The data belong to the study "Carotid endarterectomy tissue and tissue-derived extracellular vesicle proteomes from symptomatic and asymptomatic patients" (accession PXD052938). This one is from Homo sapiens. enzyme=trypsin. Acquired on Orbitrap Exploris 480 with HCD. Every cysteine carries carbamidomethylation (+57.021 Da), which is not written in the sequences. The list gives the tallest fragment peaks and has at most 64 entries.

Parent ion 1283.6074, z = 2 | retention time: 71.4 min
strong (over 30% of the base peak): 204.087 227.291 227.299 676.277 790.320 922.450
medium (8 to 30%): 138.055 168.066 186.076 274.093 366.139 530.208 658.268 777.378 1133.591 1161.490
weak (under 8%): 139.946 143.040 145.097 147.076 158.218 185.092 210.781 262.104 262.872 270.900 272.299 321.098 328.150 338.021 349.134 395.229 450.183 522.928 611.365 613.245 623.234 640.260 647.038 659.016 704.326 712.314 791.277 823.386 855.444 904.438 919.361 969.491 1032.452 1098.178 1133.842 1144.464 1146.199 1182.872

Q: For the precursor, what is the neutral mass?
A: Neutral mass = 2 × (m/z − 1.00728) = 2565.200 Da.

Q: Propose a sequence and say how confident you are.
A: PLPSPDTDVPLSSVEIENPETSDQ (firm, 99%)

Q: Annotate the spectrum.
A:
147.08: y1
262.10: y2
328.15: internal PET
349.13: y3
395.23: b4
450.18: y4
530.21: internal PETSD
613.25: internal PSPDTD
658.27: y6-H2O
676.28: y6
790.32: y7
823.39: b8
904.44: b9-H2O
919.36: y8
922.45: b9
1032.45: y9
1144.46: y10-NH3
1161.49: y10

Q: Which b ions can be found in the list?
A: b4, b8 and b9.

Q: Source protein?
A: Glycophorin-A (GYPA, P02724), residues 127 to 150.

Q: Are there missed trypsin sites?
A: The peptide contains none.